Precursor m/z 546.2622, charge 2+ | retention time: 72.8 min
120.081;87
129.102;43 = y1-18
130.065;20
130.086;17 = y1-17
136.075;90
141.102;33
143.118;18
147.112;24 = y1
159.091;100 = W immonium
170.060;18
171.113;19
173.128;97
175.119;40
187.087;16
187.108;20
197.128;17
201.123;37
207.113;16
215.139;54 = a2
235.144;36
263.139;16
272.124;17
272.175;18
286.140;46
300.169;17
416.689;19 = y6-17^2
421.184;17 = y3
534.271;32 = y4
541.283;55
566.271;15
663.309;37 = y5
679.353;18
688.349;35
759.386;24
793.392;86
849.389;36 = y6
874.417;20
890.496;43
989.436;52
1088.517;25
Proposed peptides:
  ELWELC(cam)NK 99%
Modifications: carbamidomethylation on C6
Molecular formula: C48H74N12O15S
Monoisotopic mass: 1090.5117 Da
Protein match: Palmitoyltransferase (Zdhhc21, A0A9J7K4V8)
Order not shown by the fragments: E1-L2, C6-N7

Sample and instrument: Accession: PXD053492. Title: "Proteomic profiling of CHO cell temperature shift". Sample: Cricetulus griseus. Recorded for this sample: strain: CHO-K1 (monoclonal antibody producing); material: cells; medium: SFM-II; treatment: 37 °C (no shift). Proteolytic enzyme: trypsin. Acquisition: HCD on Orbitrap Eclipse.